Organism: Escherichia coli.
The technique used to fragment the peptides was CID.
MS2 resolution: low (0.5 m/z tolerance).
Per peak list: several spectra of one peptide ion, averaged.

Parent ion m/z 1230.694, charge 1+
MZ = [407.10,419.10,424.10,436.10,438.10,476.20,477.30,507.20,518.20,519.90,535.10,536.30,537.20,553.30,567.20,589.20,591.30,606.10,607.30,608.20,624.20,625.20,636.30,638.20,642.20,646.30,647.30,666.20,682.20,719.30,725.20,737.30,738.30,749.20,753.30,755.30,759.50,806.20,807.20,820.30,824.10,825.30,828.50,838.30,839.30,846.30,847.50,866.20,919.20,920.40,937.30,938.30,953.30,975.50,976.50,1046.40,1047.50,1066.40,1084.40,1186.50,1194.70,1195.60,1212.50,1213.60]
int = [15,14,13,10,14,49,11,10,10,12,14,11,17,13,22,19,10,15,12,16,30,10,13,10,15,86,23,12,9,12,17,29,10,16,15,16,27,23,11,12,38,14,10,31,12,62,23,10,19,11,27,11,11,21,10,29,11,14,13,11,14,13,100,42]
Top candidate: ALAESIGITVEK
Estimated confidence: confident
PTMs: none
Molecular formula: C54H95N13O19
Calculated monoisotopic mass: 1229.6867 Da
Bond coverage: 8 of 11
Protein's organism: Escherichia coli
Order not shown by the fragments: A1-L2, T9-E11
Labelled peaks: 1212.50 -> precursor-H2O, 646.30 -> y6, 846.30 -> y8, 476.20 -> y4, 838.30 -> b9-H2O, 624.20 -> b7-H2O, 737.30 -> b8-H2O, 1046.40 -> y10, 937.30 -> b10-H2O, 759.50 -> y7, 647.30 -> y6 iso1, 567.20 -> b6-H2O, 975.50 -> y9, 589.20 -> y5, 755.30 -> b8, 642.20 -> b7, 1066.40 -> b11-H2O, 1084.40 -> b11, 839.30 -> b9-H2O iso1, 1047.50 -> y10 iso1, 477.30 -> y4 iso1, 938.30 -> b10-H2O iso1, 625.20 -> b7-H2O iso1, 976.50 -> y9 iso1, 738.30 -> b8-H2O iso1